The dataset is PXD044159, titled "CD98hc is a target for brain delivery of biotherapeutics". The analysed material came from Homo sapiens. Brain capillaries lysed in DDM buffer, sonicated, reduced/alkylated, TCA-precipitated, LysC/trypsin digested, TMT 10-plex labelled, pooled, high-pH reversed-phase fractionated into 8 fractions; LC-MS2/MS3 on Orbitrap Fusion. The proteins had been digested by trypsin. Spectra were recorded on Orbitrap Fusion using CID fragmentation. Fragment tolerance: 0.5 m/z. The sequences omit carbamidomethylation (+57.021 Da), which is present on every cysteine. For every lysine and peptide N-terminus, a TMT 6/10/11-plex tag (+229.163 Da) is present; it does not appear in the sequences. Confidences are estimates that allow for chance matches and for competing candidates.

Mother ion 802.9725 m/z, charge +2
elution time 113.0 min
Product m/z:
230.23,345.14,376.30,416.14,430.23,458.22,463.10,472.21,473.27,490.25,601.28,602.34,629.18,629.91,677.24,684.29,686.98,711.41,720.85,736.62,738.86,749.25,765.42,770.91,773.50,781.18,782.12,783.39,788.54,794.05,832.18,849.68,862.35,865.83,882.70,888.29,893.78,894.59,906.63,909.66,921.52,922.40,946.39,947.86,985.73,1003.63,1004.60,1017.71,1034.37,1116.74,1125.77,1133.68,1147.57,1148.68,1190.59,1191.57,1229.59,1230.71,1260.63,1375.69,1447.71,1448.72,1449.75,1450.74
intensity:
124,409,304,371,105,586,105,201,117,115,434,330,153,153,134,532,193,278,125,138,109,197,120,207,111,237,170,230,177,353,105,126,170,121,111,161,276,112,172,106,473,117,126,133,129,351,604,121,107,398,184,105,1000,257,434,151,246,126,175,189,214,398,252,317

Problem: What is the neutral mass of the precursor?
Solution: Computed: 1603.930 Da. Method: (m/z − 1.00728) × 2.

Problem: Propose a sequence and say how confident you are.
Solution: DLPEPIFTSK (prob. 98%)

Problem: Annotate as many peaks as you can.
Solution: 376.30 -> y1, 463.10 -> y2, 711.41 -> y4, 921.52 -> y6, 1147.57 -> y8, 1260.63 -> y9, 345.14 -> b1, 458.22 -> b2, 684.29 -> b4, 1229.59 -> b9, 430.23 -> a2, 794.05 -> parent-H2O++, 922.40 -> y6 13C, 1148.68 -> y8 13C, 1230.71 -> b9 13C